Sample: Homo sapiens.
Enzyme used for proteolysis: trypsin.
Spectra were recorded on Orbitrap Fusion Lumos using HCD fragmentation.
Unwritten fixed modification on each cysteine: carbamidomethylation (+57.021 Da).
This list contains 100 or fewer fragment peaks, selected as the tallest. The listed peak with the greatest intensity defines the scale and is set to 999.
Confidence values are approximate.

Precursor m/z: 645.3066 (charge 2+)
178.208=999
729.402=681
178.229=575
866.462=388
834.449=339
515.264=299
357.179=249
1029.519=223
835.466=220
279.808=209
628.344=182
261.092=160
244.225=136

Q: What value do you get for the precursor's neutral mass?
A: (m/z − 1.00728) × 2 = 1288.599 Da.

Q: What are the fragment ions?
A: 628.34 y4; 729.40 y5; 866.46 y6; 1029.52 y7; 515.26 y7++; 261.09 b2

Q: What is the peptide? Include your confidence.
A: MEYHTK[+114.0429]NPR, probability 99%

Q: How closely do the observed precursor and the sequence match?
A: The error is +0.3 ppm relative to the theoretical m/z of 645.3064.

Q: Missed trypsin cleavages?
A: Missed sites: 0.

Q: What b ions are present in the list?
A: b2.